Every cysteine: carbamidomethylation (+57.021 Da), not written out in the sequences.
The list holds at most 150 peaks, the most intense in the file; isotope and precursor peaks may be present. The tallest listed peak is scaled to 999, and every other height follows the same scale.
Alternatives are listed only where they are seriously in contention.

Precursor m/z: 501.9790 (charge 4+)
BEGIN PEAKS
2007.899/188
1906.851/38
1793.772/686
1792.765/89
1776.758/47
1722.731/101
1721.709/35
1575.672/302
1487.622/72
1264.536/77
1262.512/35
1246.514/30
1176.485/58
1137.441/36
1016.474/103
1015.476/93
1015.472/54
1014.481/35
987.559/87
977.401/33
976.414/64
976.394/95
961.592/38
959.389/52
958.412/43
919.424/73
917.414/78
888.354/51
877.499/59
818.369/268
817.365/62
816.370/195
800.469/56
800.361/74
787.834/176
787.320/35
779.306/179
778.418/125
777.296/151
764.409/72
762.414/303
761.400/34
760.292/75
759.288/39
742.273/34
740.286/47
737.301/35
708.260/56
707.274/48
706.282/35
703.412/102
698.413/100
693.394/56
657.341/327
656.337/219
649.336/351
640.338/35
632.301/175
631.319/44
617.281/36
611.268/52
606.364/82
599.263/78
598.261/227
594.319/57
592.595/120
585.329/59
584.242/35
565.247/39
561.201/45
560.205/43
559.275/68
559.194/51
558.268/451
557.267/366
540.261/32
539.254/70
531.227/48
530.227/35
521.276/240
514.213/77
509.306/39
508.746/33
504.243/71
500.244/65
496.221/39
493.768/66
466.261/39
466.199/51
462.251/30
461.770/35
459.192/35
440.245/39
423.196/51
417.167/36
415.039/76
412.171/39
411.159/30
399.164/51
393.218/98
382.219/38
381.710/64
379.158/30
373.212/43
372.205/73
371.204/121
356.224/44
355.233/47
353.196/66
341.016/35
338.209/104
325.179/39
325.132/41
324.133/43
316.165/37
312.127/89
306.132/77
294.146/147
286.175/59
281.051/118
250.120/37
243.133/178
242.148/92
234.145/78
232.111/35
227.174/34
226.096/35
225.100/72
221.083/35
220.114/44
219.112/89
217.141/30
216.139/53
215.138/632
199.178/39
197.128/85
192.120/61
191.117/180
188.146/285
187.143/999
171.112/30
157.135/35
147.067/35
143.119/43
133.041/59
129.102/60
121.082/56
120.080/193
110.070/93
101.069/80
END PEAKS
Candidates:
1) TLAFSSHSCPTCVGEHSK, almost certain
Modifications: only the fixed ones; Calculated monoisotopic mass: 2003.8829 Da; Share of listed intensity explained: 29%; Backbone bonds with an ion: 10 of 17; Observed mass: 2003.887 Da; Order taken from the database: T1-L2, F4-C9, S17-K18
Fragment ions:
m/z 110.07: imm(H)
m/z 120.08: imm(F)
m/z 129.10: y_1-H2O
m/z 133.04: imm(C(cam))
m/z 187.14: a_2
m/z 188.15: a_2 M+1
m/z 197.13: b_2-H2O
m/z 215.14: b_2
m/z 216.14: b_2 M+1
m/z 234.15: y_2
m/z 286.18: b_3
m/z 312.13: int. SSH
m/z 324.13: int. GEH
m/z 353.20: y_3-H2O
m/z 371.20: y_3
m/z 399.16: int. SSHS
m/z 411.16: int. GEHS
m/z 423.20: int. VGEH
m/z 496.22: b_9^2
m/z 500.24: y_4
m/z 539.25: y_5-H2O
m/z 540.26: y_5-H2O M+1
m/z 557.27: y_5
m/z 656.34: y_6
m/z 816.37: y_7
m/z 917.41: y_8
m/z 1014.48: y_9
m/z 1487.62: b_14-H2O

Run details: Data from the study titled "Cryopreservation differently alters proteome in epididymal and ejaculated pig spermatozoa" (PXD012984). Sample origin: Sus scrofa domesticus. Experimental condition: material: spermatozoa. The sample was digested using trypsin. Note that the instrument was TripleTOF 5600.